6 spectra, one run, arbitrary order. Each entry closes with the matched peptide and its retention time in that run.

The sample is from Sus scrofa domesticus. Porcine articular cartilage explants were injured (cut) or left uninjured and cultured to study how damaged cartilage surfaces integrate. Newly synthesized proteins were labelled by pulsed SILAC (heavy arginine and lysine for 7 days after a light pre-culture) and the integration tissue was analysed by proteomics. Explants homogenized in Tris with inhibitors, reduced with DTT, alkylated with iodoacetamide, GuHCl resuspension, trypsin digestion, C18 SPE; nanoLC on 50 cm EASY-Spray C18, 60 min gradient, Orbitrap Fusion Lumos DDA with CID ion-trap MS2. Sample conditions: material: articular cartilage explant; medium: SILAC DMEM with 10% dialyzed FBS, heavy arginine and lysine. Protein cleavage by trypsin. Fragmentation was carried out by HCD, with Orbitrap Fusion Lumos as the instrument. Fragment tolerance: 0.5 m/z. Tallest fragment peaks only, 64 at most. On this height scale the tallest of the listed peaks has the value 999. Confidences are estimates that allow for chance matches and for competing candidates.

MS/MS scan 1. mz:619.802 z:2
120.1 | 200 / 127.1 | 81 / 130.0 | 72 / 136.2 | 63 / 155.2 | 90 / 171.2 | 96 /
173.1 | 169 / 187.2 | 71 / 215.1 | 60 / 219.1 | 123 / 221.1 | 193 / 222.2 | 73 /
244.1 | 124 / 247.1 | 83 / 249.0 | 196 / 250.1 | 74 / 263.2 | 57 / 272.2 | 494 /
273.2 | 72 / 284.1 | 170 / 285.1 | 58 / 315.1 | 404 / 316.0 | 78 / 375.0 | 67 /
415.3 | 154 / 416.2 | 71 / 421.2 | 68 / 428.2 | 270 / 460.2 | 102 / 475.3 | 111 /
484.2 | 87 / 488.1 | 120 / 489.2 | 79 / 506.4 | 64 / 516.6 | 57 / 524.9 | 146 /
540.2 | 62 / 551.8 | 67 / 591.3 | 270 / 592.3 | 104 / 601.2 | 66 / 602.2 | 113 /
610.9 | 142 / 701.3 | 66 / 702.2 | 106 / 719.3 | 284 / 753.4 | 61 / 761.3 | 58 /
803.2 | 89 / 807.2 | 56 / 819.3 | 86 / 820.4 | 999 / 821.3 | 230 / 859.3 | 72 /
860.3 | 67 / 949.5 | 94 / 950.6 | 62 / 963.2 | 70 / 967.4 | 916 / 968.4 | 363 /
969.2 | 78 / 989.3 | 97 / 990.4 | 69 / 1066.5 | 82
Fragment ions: 120.1 imm. F | 136.2 imm. Y | 155.2 y1 | 173.1 b2 | 244.1 a3 | 272.2 b3 | 315.1 y2 | 428.2 y3 | 475.3 y7-H2O²⁺ | 484.2 y7²⁺ | 524.9 y8-H2O²⁺ | 591.3 y4 | 592.3 y4 isotope | 610.9 precursor-H2O²⁺ | 701.3 y5-H2O | 702.2 y5-NH3 | 719.3 y5 | 820.4 y6 | 821.3 y6 isotope | 949.5 y7-H2O | 950.6 y7-H2O isotope | 967.4 y7 | 968.4 y7 isotope | 1066.5 y8
Candidates:
1) GDVFTQYIC[Carbamidomethyl]K[Label:13C(6)15N(2)], confident
Elution time: 46.8 minutes

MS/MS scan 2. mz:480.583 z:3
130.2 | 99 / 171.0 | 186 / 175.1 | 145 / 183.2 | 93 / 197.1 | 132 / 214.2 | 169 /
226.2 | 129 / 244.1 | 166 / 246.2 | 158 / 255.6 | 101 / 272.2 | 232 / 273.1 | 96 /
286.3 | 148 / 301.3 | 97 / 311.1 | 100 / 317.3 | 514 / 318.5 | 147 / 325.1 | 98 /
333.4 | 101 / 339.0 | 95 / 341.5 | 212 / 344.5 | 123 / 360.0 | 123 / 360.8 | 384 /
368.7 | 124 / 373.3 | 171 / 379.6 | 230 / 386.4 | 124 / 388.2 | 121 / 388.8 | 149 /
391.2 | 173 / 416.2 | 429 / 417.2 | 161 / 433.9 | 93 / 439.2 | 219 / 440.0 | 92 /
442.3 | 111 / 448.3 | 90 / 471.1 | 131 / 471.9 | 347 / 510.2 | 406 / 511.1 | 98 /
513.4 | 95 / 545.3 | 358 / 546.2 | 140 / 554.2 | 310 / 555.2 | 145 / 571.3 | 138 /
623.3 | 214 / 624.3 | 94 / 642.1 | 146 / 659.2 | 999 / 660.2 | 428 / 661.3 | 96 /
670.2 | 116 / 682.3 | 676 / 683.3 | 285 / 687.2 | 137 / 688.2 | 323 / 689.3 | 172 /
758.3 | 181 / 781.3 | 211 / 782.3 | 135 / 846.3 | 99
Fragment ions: 175.1 y1 | 214.2 b2 | 246.2 y2 | 311.1 b3 | 317.3 y3 | 341.5 b6²⁺ | 379.6 y7²⁺ | 391.2 b7²⁺ | 416.2 y4 | 417.2 y4 isotope | 439.2 b4 | 448.3 b8²⁺ | 545.3 y5 | 546.2 y5 isotope | 554.2 b5 | 555.2 b5 isotope | 659.2 y6 | 660.2 y6 isotope | 682.3 b6 | 683.3 b6 isotope | 758.3 y7 | 781.3 b7 | 782.3 b7 isotope
Candidates:
1) GRPQDQVNEVAAR, confident
Elution time: 25.2 minutes

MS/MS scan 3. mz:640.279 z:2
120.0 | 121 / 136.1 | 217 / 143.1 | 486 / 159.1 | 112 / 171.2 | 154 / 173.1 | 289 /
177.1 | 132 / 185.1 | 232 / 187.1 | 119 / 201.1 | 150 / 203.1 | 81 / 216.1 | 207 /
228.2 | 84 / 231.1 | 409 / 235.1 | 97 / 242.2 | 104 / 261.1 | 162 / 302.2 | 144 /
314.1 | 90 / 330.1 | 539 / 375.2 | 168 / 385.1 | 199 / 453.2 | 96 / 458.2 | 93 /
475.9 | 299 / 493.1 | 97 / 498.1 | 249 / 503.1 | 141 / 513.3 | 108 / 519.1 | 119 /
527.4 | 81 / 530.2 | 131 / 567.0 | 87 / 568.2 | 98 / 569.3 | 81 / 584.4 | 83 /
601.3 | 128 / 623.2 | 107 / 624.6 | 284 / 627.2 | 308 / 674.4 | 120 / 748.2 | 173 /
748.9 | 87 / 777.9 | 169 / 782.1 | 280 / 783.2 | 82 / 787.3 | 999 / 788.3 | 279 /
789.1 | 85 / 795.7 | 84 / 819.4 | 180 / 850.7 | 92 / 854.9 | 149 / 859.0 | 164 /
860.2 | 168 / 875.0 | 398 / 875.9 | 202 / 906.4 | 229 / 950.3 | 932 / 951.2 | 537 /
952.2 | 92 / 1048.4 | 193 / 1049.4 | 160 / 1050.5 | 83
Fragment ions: 136.1 imm. Y | 185.1 y1 | 203.1 a2 | 231.1 b2 | 302.2 a3 | 314.1 y2 | 330.1 b3 | 385.1 y3 | 493.1 b4 | 498.1 y4 | 627.2 y5 | 782.1 b6 | 783.2 b6 isotope | 787.3 y6 | 788.3 y6 isotope | 950.3 y7 | 951.2 y7 isotope
Candidates:
1) DDVYC[Carbamidomethyl]ELAER[Label:13C(6)15N(4)], confident
Elution time: 43.0 minutes

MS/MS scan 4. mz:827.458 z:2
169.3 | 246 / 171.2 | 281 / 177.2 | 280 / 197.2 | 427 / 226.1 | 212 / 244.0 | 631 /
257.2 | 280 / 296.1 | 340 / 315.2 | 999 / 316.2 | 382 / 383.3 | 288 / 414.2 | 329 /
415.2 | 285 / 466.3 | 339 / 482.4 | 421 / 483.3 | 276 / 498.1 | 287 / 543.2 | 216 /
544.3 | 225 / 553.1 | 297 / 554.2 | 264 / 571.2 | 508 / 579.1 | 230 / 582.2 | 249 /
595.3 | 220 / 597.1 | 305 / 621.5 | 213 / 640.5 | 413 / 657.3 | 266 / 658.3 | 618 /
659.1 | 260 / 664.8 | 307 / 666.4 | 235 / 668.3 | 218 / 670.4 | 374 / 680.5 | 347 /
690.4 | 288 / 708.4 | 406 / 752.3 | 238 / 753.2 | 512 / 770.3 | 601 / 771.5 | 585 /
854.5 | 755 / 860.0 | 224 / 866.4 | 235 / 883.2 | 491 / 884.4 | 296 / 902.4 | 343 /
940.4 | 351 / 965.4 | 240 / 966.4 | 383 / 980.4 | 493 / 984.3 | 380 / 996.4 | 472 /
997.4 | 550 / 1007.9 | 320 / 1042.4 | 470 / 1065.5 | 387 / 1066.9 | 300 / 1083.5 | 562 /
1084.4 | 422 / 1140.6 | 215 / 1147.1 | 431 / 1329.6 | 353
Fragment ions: 177.2 y2 | 226.1 b2-H2O | 244.0 b2 | 315.2 b3 | 414.2 b4 | 543.2 b5 | 553.1 y6-H2O | 571.2 y6 | 657.3 b6 | 658.3 y7 | 659.1 y7 isotope | 752.3 b7-H2O | 753.2 b7-NH3 | 770.3 b7 | 866.4 b8-NH3 or y9-H2O | 883.2 b8 | 996.4 b9 | 997.4 y10 | 1065.5 b10-H2O | 1083.5 b10 | 1084.4 b10 isotope
Candidates:
1) DQAVENILLSPVVVAS, confident
Elution time: 77.8 minutes

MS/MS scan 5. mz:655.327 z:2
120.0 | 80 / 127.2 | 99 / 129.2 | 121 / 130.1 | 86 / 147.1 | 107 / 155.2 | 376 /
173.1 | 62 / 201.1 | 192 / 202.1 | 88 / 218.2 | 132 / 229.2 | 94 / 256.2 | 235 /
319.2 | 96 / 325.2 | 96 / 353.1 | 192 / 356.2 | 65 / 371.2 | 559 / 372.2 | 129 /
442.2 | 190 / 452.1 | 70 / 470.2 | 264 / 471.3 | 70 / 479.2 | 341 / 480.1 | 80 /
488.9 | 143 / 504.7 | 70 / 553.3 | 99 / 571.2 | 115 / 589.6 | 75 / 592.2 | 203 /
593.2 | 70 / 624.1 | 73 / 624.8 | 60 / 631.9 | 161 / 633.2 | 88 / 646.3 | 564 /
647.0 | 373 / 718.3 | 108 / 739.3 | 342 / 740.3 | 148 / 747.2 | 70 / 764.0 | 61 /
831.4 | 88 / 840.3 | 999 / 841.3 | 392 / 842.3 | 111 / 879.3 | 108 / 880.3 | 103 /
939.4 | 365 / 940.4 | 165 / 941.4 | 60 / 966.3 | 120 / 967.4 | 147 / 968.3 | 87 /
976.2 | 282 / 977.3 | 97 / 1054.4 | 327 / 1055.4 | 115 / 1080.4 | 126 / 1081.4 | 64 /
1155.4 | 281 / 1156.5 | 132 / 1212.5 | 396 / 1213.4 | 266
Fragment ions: 120.0 imm. F | 127.2 a2 | 147.1 y1 | 155.2 b2 | 201.1 y2-NH3 | 218.2 y2 | 256.2 b3 | 319.2 y3 | 353.1 b4-H2O | 371.2 b4 | 372.2 b4 isotope | 442.2 a5 | 452.1 b5-H2O | 470.2 b5 | 471.3 b5 isotope | 479.2 y4 | 480.1 y4 isotope | 553.3 b6-H2O | 571.2 b6 | 592.2 y5 | 593.2 y5 isotope | 646.3 precursor-H2O²⁺ | 718.3 b7 | 739.3 y6 | 740.3 y6 isotope | 831.4 b8 | 840.3 y7 | 841.3 y7 isotope | 939.4 y8 | 940.4 y8 isotope | 1054.4 y9 | 1055.4 y9 isotope | 1155.4 y10 | 1156.5 y10 isotope | 1212.5 y11 | 1213.4 y11 isotope
Candidates:
1) PGTDVTFIC[Carbamidomethyl]TAK, confident
Elution time: 40.2 minutes

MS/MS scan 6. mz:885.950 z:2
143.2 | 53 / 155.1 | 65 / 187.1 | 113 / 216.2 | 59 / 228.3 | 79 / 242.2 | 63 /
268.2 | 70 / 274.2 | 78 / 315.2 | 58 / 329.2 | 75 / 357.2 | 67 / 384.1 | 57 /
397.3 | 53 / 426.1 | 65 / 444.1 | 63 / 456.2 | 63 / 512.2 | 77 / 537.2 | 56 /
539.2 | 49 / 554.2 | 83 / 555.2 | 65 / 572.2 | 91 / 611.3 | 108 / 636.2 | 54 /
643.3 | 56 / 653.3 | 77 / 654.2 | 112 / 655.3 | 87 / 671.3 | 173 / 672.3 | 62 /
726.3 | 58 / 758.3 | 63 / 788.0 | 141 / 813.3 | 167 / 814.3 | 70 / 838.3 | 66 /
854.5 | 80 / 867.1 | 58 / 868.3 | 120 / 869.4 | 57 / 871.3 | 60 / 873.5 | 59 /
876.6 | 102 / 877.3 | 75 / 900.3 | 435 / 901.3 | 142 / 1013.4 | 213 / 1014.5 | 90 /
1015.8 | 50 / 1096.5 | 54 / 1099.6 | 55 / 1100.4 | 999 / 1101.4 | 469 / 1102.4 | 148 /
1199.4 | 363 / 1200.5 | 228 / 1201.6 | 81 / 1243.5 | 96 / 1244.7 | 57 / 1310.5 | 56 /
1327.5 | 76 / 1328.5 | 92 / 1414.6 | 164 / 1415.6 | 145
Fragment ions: 155.1 y1 | 268.2 y2 | 329.2 a4 | 357.2 b4 | 397.3 y3 | 426.1 b5-H2O | 444.1 b5 | 512.2 y4 | 554.2 b6-H2O | 572.2 b6 | 611.3 y5 | 643.3 a7 | 653.3 b7-H2O | 654.2 b7-NH3 | 671.3 b7 | 672.3 b7 isotope | 726.3 y6 | 758.3 b8 | 813.3 y7 | 814.3 y7 isotope | 854.5 b9-NH3 | 871.3 b9 | 876.6 precursor-H2O²⁺ | 900.3 y8 | 901.3 y8 isotope | 1013.4 y9 | 1014.5 y9 isotope | 1100.4 y10 | 1101.4 y10 isotope | 1199.4 y11 | 1200.5 y11 isotope | 1310.5 y12-NH3 | 1327.5 y12 | 1414.6 y13 | 1415.6 y13 isotope
Candidates:
1) GLGESQVSLSSDVDELK[Label:13C(6)15N(2)], confident
Elution time: 47.6 minutes